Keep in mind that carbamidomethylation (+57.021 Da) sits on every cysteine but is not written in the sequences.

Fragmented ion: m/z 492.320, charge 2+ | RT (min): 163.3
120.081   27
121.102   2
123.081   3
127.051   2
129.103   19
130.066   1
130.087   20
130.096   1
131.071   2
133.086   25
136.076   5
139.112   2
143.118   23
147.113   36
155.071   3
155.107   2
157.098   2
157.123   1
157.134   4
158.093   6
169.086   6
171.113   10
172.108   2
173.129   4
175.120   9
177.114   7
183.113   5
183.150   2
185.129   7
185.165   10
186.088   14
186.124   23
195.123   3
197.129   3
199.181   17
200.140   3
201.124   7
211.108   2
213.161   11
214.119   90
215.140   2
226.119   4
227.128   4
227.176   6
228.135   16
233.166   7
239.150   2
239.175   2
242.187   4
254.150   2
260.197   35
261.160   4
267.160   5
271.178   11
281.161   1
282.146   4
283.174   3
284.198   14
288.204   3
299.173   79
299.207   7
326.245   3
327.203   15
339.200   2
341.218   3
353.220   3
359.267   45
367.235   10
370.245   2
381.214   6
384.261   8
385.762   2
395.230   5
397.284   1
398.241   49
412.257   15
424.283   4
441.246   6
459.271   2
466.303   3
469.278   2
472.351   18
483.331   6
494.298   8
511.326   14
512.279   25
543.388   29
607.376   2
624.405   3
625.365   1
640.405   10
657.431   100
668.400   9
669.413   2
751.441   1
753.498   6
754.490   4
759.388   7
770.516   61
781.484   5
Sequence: (carb)-GLLNAIVIK
P(correct): 0.90
Formula: C45H82N12O12; Calculated mass: 982.6175 Da; Intensity explained: 69%; Bonds covered: 7 of 8; Protein match: Ornithine aminotransferase, mitochondrial (OAT, P04181); Position in protein: 375-383; Residues whose order the peaks leave open: G1-L2
Labelled peaks: {"y1": 147.113, "y2": 260.197, "y3": 359.267, "y4": 472.351, "y5": 543.388, "y6": 657.431, "y7": 770.516, "y7++": 385.762, "b2": 214.119, "b3": 327.203, "b4": 441.246, "b6": 625.365, "y1-H2O": 129.103, "y1-NH3": 130.087, "y2-H2O": 242.187, "y6-NH3": 640.405, "a2": 186.124, "a3": 299.207, "int. AI-CO": 157.134, "int. NA-CO": 158.093, "int. AI": 185.129, "int. IV-CO": 185.165, "int. NA": 186.088, "int. LL-CO": 199.181, "int. LN-CO": 200.140, "int. IV": 213.161, "int. LL": 227.176, "int. LN": 228.135, "int. AIV": 284.198, "int. LNA": 299.173, "int. IVI": 326.245, "int. LLN": 341.218, "int. AIVI": 397.284, "int. NAIV": 398.241, "int. LLNA": 412.257}

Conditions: The biological material was derived from Homo sapiens. Conditions of this sample: run type: fraction series; strain: HEK293; material: cells; dose: 250 µg peptide; fraction: 03. Proteins were proteolysed with trypsin. Fragmentation = HCD.